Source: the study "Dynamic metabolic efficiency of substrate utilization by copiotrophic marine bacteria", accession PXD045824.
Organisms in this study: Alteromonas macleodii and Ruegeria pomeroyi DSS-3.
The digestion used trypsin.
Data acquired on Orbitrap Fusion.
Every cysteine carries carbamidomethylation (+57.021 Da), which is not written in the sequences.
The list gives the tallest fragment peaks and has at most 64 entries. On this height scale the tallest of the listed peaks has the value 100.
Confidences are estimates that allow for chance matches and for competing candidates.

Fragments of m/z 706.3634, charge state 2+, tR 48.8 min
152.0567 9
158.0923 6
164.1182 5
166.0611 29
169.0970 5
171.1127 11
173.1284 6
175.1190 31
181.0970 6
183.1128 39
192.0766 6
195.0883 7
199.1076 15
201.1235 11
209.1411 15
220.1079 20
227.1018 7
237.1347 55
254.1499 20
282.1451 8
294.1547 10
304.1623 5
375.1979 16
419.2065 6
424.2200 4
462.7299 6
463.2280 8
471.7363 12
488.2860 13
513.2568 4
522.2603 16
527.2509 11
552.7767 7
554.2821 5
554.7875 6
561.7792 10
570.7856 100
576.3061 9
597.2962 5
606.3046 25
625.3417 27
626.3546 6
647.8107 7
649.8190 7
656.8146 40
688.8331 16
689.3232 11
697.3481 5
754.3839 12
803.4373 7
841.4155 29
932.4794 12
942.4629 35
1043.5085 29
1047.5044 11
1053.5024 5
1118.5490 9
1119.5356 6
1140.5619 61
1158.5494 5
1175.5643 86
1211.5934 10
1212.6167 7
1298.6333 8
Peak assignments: {"175.1190": "y1", "304.1623": "y2", "375.1979": "y3", "488.2860": "y4", "625.3417": "y5", "754.3839": "y6", "841.4155": "y7", "942.4629": "y8", "471.7363": "y8(2+)", "1043.5085": "y9", "522.2603": "y9(2+)", "1140.5619": "y10", "570.7856": "y10(2+)", "1211.5934": "y11", "606.3046": "y11(2+)", "1298.6333": "y12", "649.8190": "y12(2+)", "201.1235": "b2", "462.7299": "b9(2+)", "554.7875": "b11(2+)", "158.0923": "y1-17", "463.2280": "y8-17(2+)", "513.2568": "y9-18(2+)", "561.7792": "y10-18(2+)", "597.2962": "y11-18(2+)", "183.1128": "b2-18", "254.1499": "b3-18", "173.1284": "a2", "169.0970": "internal AP", "171.1127": "internal PT-28", "181.0970": "internal PT-18", "199.1076": "internal PT"}
Ranked matches:
- ISAPTTSEHLAER | secure
Elemental formula: C59H98N18O22; Explained intensity: 57%; Bond coverage: 12 of 12
Looks chimeric with: VHGADENILNSSR (2+, m/z 706.35): b2 237.1347, b3 294.1547, y5 576.3061, y7 803.4373, y8 932.4794, y9 1047.5044, y10 1118.5490, y11 1175.5643